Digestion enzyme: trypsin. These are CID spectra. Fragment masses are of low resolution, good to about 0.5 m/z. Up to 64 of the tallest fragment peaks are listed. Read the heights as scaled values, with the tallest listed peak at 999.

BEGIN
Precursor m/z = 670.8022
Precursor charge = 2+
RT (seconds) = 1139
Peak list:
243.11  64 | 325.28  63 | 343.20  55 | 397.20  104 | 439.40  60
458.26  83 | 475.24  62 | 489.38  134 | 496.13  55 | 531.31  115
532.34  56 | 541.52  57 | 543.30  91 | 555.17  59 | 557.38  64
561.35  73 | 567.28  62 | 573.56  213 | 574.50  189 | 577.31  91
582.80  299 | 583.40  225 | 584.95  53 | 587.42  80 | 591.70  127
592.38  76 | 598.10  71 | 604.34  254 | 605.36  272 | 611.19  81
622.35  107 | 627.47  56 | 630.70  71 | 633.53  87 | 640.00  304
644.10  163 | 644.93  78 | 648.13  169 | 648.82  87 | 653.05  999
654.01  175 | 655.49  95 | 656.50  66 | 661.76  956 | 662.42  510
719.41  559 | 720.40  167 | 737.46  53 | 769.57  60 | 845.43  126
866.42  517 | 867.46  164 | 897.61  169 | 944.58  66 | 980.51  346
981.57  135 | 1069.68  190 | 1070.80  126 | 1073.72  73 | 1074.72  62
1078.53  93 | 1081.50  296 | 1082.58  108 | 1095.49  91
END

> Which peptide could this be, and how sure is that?
TGTTNFDDNEVK, very strong, 99%

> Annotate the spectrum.
m/z 243.11: b3-NH3
m/z 343.20: b4-H2O
m/z 458.26: b5-NH3
m/z 475.24: b5
m/z 489.38: y4
m/z 541.52: y9++
m/z 604.34: y5
m/z 605.36: b6-NH3
m/z 622.35: b6
m/z 661.76: p-H2O++
m/z 719.41: y6
m/z 720.40: y6 isotope
m/z 737.46: b7
m/z 866.42: y7
m/z 867.46: y7 isotope
m/z 980.51: y8
m/z 981.57: y8 isotope
m/z 1078.53: b10-NH3
m/z 1081.50: y9
m/z 1082.58: y9 isotope
m/z 1095.49: b10

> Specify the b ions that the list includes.
b5, b6, b7 and b10.